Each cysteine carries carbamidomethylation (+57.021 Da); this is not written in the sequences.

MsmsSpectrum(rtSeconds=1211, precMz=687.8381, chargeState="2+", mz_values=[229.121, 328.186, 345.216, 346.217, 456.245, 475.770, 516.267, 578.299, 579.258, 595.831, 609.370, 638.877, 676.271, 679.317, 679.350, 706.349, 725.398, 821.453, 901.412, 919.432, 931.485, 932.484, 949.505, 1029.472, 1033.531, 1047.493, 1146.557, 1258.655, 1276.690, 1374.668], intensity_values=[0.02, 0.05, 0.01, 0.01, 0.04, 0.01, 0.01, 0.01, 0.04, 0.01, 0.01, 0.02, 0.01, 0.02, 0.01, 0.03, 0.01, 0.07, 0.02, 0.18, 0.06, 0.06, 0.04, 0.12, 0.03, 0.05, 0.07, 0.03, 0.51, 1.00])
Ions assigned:
mz,ion
229.121,b(2)
328.186,b(3)
456.245,b(4)
579.258,y(5)
609.370,y(6)-H3PO4
676.271,internal PDKPAS(ph)
679.317,p-NH3++
821.453,y(8)-H3PO4
901.412,y(8)-H2O
919.432,y(8)
949.505,y(9)-H3PO4
1029.472,y(9)-H2O
1033.531,b(10)-H3PO4
1047.493,y(9)
1146.557,y(10)
1374.668,p
Peptide matches:
1. DLVQPDKPAS(ph)PK: very high, 99%
Modified residues: phosphorylation on S10
Monoisotopic mass: 1373.6592 Da
Precursor mass error: +1.8 ppm
Matched intensity: 68%
Cleavages seen: 4 of 11
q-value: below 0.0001
Protein match: Zinc finger CCCH domain-containing protein 14 (ZC3H14, Q6PJT7)
Precursor neutral mass: 1373.662 Da
Residues the ladder does not order: D1-L2, P5-K7, P8-K12

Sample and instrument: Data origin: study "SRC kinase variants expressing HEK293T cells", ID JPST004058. Organism: Homo sapiens. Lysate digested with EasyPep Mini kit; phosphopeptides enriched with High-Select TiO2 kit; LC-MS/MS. Experimental condition: strain: HEK293T; material: cell lysate; extract: TiO2 phosphopeptide enrichment; genotype: GFP only (control). Proteolytic enzyme: trypsin.